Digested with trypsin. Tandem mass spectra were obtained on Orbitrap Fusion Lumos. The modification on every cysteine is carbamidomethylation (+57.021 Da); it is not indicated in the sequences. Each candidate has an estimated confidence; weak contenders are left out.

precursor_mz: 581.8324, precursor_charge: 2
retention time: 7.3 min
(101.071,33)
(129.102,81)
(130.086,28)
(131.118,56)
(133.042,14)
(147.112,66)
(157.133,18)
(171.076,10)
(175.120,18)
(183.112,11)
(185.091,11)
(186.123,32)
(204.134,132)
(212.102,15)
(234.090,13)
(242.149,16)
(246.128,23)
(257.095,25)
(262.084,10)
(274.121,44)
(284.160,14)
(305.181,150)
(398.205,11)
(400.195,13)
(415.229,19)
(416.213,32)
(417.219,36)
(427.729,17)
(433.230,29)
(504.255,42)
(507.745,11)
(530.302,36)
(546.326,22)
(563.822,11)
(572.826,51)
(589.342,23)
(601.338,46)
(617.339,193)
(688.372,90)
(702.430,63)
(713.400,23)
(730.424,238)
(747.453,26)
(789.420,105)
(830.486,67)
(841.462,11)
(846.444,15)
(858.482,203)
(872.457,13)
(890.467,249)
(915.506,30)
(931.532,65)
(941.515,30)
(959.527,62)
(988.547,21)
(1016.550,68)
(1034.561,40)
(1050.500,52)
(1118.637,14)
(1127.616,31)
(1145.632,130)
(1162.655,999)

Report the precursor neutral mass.
It comes to 1161.650 Da, via (m/z − 1.00728) × 2.

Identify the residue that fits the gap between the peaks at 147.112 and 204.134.
The match is glycine (G): gap 57.022, residue mass 57.021.

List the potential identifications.
RFEALLQTGK
Est. probability: 99%

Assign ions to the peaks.
y1 147.112
y2 204.134
y3 305.181
y5 546.326
b4 504.255
b5 617.339
b6 730.424
b7 858.482
b8 959.527
b9 1016.550
y1-H2O 129.102
y1-NH3 130.086
y2-H2O 186.123
y4-H2O 415.229
y4-NH3 416.213
y9-H2O 988.547
b6-NH3 713.400
b7-NH3 841.462
b8-H2O 941.515
a5 589.342
a6 702.430
a7 830.486
a8 931.532
precursor-H2O^2+ 572.826
precursor 1162.655
immonium Q 101.071

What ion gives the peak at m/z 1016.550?
m/z 1016.550 is identified as b9, representing the first 9 residues (RFEALLQTG), charge 1+.

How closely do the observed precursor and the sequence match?
A theoretical m/z of 581.8326 puts the error at -0.3 ppm.

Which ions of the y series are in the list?
y1, y2, y3 and y5.

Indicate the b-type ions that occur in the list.
b4, b5, b6, b7, b8 and b9.